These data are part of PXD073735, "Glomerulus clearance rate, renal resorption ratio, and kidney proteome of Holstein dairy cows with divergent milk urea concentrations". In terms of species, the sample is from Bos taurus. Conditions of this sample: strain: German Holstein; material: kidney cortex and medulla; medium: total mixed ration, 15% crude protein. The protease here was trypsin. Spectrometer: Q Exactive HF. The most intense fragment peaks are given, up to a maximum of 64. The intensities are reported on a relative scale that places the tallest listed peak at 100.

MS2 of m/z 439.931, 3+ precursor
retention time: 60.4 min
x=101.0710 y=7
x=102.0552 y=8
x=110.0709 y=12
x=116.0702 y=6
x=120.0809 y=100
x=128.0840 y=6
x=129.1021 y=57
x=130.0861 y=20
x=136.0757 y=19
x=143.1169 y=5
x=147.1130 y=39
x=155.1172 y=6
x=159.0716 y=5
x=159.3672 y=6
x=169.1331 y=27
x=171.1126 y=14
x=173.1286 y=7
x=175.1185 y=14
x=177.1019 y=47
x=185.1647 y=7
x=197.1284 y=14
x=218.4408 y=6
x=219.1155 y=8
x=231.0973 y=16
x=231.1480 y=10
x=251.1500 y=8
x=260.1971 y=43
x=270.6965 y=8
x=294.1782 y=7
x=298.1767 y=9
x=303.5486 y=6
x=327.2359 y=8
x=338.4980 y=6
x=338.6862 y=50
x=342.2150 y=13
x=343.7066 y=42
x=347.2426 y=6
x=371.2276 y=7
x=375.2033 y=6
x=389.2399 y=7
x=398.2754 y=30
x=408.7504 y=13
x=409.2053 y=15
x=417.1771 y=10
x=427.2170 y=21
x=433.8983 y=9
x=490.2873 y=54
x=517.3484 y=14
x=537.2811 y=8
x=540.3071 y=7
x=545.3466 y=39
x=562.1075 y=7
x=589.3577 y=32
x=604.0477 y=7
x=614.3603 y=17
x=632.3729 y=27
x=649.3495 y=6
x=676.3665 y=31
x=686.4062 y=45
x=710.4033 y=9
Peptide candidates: {"KVVAFSPVTELK": "99%"}
PTMs: none
Share of listed intensity explained: 65%
Source protein: ATP-dependent 6-phosphofructokinase, liver type (PFKL, A1A4J1)
Marked peaks: {"imm F": 120.08, "y1-H2O": 129.10, "y4": 490.29, "y6": 686.41, "y2": 260.20, "y6^2+": 343.71, "b5": 545.35, "y1": 147.11, "y5": 589.36, "b4": 398.28, "int PV-CO": 169.13, "b6": 632.37, "int PVTE": 427.22, "y1-NH3": 130.09, "b6-H2O": 614.36, "int TE": 231.10, "int VA": 171.11, "a5": 517.35, "int PV": 197.13, "int PVT": 298.18, "imm E": 102.06, "b3": 327.24, "y3": 389.24, "int PVTEL": 540.31, "y3-H2O": 371.23, "b3-H2O^2+": 155.12, "int VA-CO": 143.12}